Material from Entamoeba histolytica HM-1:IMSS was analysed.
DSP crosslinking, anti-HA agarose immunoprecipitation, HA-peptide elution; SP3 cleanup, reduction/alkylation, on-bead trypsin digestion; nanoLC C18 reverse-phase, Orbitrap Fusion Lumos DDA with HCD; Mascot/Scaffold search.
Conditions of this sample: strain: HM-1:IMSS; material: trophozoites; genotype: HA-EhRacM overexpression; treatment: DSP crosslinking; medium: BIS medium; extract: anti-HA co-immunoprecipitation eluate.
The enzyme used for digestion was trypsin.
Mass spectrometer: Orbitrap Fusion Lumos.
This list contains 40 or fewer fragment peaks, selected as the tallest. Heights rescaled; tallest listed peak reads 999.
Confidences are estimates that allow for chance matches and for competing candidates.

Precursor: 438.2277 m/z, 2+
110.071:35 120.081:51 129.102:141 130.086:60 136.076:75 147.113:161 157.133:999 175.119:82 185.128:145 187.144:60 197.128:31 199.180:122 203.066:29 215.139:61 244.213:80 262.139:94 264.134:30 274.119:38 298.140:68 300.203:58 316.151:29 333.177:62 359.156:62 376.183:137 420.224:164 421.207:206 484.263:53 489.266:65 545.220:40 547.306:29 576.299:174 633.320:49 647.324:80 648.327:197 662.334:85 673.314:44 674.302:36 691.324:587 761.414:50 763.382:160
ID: AIDSLNDK (prob. 0.99)
Explained intensity: 60% | Bonds covered: 6 of 7 | Source protein: Proteasome regulatory subunit, putative (EHI_182600, C4LV41) | Location: 364-371 | Order not shown by the fragments: A1-I2
Assignments: 129.102 -> y1-H2O | 130.086 -> y1-NH3 | 147.113 -> y1 | 157.133 -> a2 | 185.128 -> b2 | 203.066 -> internal DS | 262.139 -> y2 | 298.140 -> internal IDS-H2O | 316.151 -> internal IDS | 359.156 -> y3-NH3 | 376.183 -> y3 | 489.266 -> y4 | 576.299 -> y5 | 673.314 -> y6-H2O | 674.302 -> y6-NH3 | 691.324 -> y6